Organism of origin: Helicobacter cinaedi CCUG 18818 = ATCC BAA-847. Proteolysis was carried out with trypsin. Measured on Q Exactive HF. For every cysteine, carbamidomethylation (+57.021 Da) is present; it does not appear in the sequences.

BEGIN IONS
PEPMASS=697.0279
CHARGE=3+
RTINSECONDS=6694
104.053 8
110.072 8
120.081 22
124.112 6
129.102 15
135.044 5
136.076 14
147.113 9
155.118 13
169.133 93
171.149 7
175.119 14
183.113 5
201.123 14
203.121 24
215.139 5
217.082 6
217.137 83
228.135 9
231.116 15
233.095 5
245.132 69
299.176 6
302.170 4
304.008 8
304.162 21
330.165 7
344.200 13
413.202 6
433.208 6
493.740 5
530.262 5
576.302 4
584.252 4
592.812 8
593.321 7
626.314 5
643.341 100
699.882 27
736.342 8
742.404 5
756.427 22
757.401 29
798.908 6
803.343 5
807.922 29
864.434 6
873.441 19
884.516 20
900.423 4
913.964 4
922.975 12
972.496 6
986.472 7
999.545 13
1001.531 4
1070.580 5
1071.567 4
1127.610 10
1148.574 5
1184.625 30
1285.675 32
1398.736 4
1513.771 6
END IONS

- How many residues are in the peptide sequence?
  19 residues long.

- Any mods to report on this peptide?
  Yes, this peptide carries deamidation on N6.

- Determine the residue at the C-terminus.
  Residue: arginine (R).

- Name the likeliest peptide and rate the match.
  * LMVMTN(deam)LTGGADKLPLEER: high, 99%

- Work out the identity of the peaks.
  M immonium at 104.053; y1 at 175.119; MV-28 internal at 203.121; LT internal at 215.139; TN(deam) internal at 217.082; a2 at 217.137; MV internal at 231.116; MT internal at 233.095; b2 at 245.132; y2 at 304.162; TN(deam)L internal at 330.165; b3 at 344.200; y3 at 433.208; y11(2+) at 592.812; y5-17 at 626.314; y5 at 643.341; y13(2+) at 699.882; y6 at 756.427; y14(2+) at 757.401; y15-18(2+) at 798.908; y15(2+) at 807.922; y16-18(2+) at 864.434; y16(2+) at 873.441; y7 at 884.516; y17-18(2+) at 913.964; y17(2+) at 922.975; y8 at 999.545; y9 at 1070.580; y10 at 1127.610; y11 at 1184.625; y12 at 1285.675; y14 at 1513.771

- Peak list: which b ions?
  b2 and b3.

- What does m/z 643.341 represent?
  Ion y5 is the peak at m/z 643.341: the last 5 residues (PLEER), charge 1+.

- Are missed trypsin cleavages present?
  It contains 1, located after K13.